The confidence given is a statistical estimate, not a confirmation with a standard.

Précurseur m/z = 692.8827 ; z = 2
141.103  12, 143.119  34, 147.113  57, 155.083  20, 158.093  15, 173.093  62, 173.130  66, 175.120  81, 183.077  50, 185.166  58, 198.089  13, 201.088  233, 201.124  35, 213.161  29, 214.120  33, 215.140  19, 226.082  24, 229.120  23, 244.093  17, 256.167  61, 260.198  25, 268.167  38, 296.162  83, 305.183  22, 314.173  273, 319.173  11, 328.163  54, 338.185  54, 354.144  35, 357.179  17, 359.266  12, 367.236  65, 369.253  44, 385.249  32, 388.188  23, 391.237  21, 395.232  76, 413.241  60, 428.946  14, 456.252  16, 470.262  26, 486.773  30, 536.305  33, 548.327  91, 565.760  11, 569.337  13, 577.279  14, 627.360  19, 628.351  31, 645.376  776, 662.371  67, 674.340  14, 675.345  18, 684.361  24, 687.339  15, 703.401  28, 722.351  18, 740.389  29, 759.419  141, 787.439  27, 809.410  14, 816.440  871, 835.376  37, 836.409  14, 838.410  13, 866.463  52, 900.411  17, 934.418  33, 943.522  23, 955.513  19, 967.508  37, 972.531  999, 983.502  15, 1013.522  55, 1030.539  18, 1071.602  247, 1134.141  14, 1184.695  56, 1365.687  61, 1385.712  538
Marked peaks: y1 +R at 175.12; y2 +Y at 338.19; y4 +PI at 548.33; y5 +P at 645.38; y6 +N at 759.42; y7 +G at 816.44; y8 +K(fo) at 972.53; y8(2+) at 486.77; y9 +V at 1071.60; y9(2+) at 536.31; y10 +L at 1184.70; b2 +EA at 201.09; b3 +L at 314.17; b4 +V at 413.24; b5 +K(fo) at 569.34; b7 +GN at 740.39; y1-NH3 at 158.09; y5-NH3 at 628.35; y8-NH3 at 955.51; b2-H2O at 183.08; b3-H2O at 296.16; b4-H2O at 395.23; a2 at 173.09; a4 at 385.25; LV-CO internal at 185.17; LV internal at 213.16; K(fo)G internal at 214.12; VK(fo) internal at 256.17; K(fo)GN internal at 328.16; LVK(fo) internal at 369.25
Hits: {"EALVK(fo)GNPPIYR": "fairly confident"}
Calculated monoisotopic mass: 1383.7510 Da
Explained intensity: 72%
Backbone bonds with an ion: 9 of 11
Protein: Complement C5 (C5, P01031)
Organism: Homo sapiens
Residues the ladder does not order: E1-A2, P9-I10

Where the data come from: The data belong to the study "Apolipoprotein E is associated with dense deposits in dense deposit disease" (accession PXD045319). Biological source: Homo sapiens. Sample details: material: laser-microdissected glomeruli (FFPE kidney biopsy); clinical group: dense deposit disease. The peptides result from digestion with trypsin.